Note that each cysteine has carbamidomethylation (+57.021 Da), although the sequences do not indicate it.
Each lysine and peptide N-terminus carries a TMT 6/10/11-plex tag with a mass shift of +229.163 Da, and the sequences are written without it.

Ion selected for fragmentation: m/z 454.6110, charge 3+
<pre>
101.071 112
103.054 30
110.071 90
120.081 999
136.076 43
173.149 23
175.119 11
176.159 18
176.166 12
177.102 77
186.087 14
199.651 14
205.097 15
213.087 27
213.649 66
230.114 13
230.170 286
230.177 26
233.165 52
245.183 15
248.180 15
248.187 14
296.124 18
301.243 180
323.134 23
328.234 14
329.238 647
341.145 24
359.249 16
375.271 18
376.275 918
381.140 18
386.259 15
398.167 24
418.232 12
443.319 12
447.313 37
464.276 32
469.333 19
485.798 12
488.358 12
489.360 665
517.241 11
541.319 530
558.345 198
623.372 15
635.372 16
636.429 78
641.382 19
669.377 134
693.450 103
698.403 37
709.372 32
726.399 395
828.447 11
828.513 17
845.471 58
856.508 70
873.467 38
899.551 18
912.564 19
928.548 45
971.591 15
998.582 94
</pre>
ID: VPDQGFIK (0.99)
Molecular formula: C58[13C]8H106N12[15N]2O16
Matched intensity: 82%
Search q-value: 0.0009
Source protein: Small proline-rich protein 3 (SPRR3, Q9UBC9)
Organism: Homo sapiens
Measured neutral mass: 1360.811 Da
Order not shown by the fragments: P2-D3
Assigned peaks:
y1	376.275
y2	489.360
y2++	245.183
y3	636.429
y4	693.450
b1	329.238
b3	541.319
b4	669.377
b5	726.399
b6	873.467
y1-NH3	359.249
b5-NH3	709.372
a1	301.243
a4	641.382
a5	698.403
a6	845.471
internal GF-CO	177.102
internal QG	186.087
internal GF	205.097
internal PD	213.087
internal PDQ	341.145
internal PDQG	398.167
Imm-Q	101.071
Imm-F	120.081
whole tag	230.170

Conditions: The sample was taken from Homo sapiens. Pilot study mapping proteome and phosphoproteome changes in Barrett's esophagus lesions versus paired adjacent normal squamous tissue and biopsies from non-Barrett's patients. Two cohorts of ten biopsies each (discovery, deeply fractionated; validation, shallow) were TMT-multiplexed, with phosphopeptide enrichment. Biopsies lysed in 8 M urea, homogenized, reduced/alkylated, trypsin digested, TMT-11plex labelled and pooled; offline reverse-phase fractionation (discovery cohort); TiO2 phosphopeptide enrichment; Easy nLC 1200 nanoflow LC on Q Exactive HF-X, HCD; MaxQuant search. Sample conditions: material: esophageal biopsy; multiplexed: Barrett's esophagus, paired adjacent normal and non-Barrett's control biopsies. The proteins underwent trypsin digestion. Instrument = Q Exactive HF-X. Fragment peaks have been charge-reduced to 1+ wherever their charge could be determined.